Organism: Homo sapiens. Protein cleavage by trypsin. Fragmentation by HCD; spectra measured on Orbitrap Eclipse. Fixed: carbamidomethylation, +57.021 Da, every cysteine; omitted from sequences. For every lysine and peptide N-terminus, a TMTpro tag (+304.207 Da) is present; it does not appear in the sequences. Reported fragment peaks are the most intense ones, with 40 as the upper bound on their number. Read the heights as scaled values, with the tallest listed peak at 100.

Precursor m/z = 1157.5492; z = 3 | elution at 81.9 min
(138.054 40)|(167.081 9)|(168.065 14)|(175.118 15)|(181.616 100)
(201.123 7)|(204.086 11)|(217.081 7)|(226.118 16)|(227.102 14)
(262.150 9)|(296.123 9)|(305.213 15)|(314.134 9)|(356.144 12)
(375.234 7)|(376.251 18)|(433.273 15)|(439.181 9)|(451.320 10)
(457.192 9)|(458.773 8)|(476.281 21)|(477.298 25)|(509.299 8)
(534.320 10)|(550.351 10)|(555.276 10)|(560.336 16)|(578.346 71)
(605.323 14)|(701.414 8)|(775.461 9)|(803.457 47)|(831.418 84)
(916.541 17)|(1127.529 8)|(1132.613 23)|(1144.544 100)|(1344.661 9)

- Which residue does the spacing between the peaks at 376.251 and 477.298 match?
  Delta = 101.047; match: threonine (T) (residue mass 101.048).

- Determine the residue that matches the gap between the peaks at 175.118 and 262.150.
  They sit 87.032 apart, and that matches serine (S) (residue mass 87.032).

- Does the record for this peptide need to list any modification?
  Yes. To be listed: phosphorylation on S10.

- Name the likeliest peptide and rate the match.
  ATTPQLTDVS(ph)EDLDQQSLPSEPEETLSR (0.95)

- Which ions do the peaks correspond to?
  y10 1144.544
y7 831.418
b3 578.346
b5 803.457
b2 477.298
b8 1132.613
y4 476.281
b1 376.251
b6 916.541
int(PQ) 226.118
b3-18 560.336
tag ion 305.213
y1 175.118
int(EP) 227.102
y5 605.323
int(EPE) 356.144
a3 550.351
int(PQLTD) 555.276
int(PSE-18) 296.123
a5 775.461
int(PEET) 457.192
y12 1344.661
int(PSE) 314.134
y2 262.150
int(SL) 201.123
int(TD) 217.081
y3 375.234

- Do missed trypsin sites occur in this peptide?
  Missed cleavages: none.

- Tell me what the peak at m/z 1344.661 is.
  Identity of m/z 1344.661: y12 - the last 12 residues (SLPSEPEETLSR), charge 1+.

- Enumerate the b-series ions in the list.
  b1, b2, b3, b5, b6 and b8.

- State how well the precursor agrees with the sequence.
  Taking 1157.5509 as the calculated m/z, the error equals -1.5 ppm.